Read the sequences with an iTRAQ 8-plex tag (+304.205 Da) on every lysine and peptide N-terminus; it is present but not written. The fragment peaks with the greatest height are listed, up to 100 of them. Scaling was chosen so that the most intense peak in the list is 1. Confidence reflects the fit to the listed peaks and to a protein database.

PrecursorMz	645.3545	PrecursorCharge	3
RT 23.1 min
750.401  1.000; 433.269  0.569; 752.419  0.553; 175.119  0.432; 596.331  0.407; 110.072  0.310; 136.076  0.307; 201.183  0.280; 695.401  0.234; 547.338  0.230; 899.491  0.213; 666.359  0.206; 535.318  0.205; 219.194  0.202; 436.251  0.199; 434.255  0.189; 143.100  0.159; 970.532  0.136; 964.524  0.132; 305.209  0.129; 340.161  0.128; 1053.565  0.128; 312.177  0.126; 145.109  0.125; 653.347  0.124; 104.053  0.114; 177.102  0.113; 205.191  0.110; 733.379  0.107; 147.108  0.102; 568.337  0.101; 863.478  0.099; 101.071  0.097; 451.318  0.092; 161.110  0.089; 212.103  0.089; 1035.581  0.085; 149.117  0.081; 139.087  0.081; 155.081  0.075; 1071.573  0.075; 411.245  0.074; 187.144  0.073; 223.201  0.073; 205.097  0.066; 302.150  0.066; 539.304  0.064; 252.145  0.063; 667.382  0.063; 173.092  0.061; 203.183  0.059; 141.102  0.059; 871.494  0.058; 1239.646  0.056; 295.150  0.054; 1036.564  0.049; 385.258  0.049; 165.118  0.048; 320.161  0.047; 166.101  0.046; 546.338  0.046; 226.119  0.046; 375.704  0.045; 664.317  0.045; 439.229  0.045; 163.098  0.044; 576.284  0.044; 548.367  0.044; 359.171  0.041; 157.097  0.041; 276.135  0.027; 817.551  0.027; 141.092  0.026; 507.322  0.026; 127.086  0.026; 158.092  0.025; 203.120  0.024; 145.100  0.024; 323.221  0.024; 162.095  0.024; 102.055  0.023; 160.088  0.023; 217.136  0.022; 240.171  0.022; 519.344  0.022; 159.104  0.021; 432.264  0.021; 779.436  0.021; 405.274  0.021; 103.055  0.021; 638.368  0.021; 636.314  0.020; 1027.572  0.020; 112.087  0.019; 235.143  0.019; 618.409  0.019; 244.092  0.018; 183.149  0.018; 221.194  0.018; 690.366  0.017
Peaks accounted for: y1 = 175.119; y2 = 312.177; y3 = 411.245; y4 = 539.304; y5 = 653.347; y6 = 750.401; y6^2 = 375.704; y7 = 863.478; y8 = 964.524; y9 = 1035.581; y11 = 1239.646; b1 = 433.269; b2 = 596.331; b3 = 695.401; b4 = 752.419; b5 = 899.491; b6 = 970.532; b7 = 1071.573; y1-NH3 = 158.092; y2-NH3 = 295.150; y5-NH3 = 636.314; y6-NH3 = 733.379; b7-H2O = 1053.565; a1 = 405.274; a2 = 568.337; a5 = 871.494; int AT-H2O = 155.081; int VG = 157.097; int AT = 173.092; int GF-CO = 177.102; int GF = 205.097; int PN = 212.103; int GFA = 276.135; int YVG = 320.161; int PNQ = 340.161; int PNQV = 439.229; int PNQVH = 576.284; imm Q = 101.071; imm H = 110.072; imm R-NH3 = 112.087; imm Y = 136.076; cleaved tag = 305.209
Candidate: QYVGFATLPNQVHR - confident, 99%
Mods: only the fixed ones | Error: -3.1 ppm | Cleavages seen: 13 of 13 | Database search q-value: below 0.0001 | Neutral mass: 1933.042 Da | Residues whose order the peaks leave open: none

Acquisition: The sample originates from Acanthochromis polyacanthus. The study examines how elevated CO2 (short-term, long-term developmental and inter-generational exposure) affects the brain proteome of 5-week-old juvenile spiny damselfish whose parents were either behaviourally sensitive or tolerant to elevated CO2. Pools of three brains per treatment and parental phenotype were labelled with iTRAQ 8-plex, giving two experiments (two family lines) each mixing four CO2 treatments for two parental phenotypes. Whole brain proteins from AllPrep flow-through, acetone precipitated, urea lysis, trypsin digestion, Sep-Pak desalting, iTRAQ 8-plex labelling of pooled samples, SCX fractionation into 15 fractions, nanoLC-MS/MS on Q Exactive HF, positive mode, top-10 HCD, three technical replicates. Recorded for this sample: material: whole brain; time: juvenile, 5 weeks old; extract: protein, tryptic peptides, SCX fractionated; mixed channels: control and elevated CO2 (short-term, long-term, inter-generational) for sensitive and tolerant parental phenotypes. Cleaved with trypsin. Tandem mass spectra were obtained on Q Exactive HF.